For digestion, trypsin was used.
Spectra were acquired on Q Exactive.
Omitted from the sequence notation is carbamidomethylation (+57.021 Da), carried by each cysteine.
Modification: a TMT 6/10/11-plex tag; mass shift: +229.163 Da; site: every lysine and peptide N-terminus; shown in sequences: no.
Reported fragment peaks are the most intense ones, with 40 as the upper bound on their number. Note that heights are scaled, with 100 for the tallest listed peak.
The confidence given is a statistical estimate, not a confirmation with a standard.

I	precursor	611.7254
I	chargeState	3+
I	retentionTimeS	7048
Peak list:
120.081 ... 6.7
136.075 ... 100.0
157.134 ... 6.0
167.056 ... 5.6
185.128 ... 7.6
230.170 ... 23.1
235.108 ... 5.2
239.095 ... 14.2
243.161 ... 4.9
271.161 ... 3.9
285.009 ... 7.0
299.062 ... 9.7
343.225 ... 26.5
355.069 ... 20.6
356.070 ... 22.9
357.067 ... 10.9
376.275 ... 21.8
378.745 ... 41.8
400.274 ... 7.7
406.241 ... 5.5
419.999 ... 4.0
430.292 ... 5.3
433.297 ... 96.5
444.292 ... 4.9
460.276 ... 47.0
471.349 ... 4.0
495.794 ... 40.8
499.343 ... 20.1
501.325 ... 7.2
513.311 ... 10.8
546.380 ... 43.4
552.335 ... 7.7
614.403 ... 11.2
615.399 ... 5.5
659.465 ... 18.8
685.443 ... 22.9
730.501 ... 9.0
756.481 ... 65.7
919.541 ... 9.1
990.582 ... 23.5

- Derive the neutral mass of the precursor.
  The expression (m/z − 1.00728) × 3 evaluates to 1832.154 Da.

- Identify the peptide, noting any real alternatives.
  TVAIAAYALALLGK
Match confidence: firm, 99%

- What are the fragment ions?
  * 136.075 = imm. Y
* 433.297 = y2
* 756.481 = b6
* 546.380 = y3
* 990.582 = b8
* 230.170 = whole tag
* 685.443 = b5
* 376.275 = y1
* 659.465 = y4
* 614.403 = b4
* 919.541 = b7
* 730.501 = y5
* 185.128 = AI internal
* 501.325 = b3
* 157.134 = AI-CO internal
* 235.108 = AY internal

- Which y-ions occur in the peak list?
  y1, y2, y3, y4 and y5.

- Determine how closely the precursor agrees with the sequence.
  Expected m/z 611.7253; deviation +0.1 ppm.